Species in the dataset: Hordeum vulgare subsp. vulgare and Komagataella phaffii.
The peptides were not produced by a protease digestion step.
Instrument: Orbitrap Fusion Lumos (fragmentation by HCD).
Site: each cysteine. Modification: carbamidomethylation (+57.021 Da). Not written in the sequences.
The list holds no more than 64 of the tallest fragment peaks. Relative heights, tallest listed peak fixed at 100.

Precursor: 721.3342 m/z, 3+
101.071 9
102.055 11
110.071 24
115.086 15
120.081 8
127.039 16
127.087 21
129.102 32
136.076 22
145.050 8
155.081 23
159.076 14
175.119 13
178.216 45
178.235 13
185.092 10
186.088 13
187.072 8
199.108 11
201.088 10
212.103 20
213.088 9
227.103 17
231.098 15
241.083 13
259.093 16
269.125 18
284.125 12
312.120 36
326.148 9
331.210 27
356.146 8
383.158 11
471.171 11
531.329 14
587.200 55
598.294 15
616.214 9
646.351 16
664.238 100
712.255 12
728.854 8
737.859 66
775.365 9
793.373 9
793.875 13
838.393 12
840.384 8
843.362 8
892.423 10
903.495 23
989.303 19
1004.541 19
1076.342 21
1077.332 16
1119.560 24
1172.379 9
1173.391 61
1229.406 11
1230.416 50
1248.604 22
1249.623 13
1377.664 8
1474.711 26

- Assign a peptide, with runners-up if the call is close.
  {"EEAASAEPEEDTSAVDVKER": 0.99}

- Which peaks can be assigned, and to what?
  102.055 = a1; 175.119 = y1; 231.098 = a2; 241.083 = b2-18; 259.093 = b2; 312.120 = b3-18; 356.146 = int EPE; 383.158 = b4-18; 471.171 = int PEED; 531.329 = y4; 646.351 = y5; 728.854 = y13-18^2; 737.859 = y13^2; 793.373 = y14-18^2; 793.875 = y14-17^2; 903.495 = y8; 1004.541 = y9; 1119.560 = y10; 1248.604 = y11; 1377.664 = y12; 1474.711 = y13

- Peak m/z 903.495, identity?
  It is y8 at m/z 903.495: the last 8 residues (SAVDVKER), charge 1+.

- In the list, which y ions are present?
  y1, y4, y5, y8, y9, y10, y11, y12 and y13.

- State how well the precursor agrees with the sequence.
  Since the calculated m/z is 721.3292, the error works out to +6.9 ppm.

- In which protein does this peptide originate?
  Predicted protein (LOC123442984, F2EFS3, Hordeum vulgare), residues 251 to 270.